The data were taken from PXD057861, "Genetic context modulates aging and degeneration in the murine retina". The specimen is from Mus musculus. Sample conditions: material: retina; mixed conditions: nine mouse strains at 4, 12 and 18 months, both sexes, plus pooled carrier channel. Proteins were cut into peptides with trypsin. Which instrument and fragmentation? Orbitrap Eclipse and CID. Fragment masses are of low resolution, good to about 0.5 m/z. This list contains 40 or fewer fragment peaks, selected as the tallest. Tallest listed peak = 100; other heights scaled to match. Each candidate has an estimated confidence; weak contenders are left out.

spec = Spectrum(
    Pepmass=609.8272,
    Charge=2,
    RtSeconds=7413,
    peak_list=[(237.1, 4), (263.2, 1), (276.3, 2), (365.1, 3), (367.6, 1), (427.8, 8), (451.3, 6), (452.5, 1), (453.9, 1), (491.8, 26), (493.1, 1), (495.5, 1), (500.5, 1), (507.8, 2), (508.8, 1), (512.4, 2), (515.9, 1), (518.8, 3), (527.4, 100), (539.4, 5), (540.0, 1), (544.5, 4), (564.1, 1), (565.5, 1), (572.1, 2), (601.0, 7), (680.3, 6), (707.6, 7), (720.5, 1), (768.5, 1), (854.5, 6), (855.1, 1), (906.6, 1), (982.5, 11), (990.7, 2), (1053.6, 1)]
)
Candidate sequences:
1. [TMTpro]-SFPAFQAF (confidence 0.99)
Modifications: a TMTpro tag on the N-terminus; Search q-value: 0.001; Taxon: Mus musculus; Residues whose order the peaks leave open: S1-F2, P3-A4
Matched peaks:
ion	m/z
y2 +AF	237.1
y3 +Q	365.1
y4 +F	512.4
y6 +PA	680.3
b2 +[TMTpro]-SF	539.4
b4 +PA	707.6
b5 +F	854.5
b6 +Q	982.5
b7 +A	1053.6
precursor-H2O++	601.0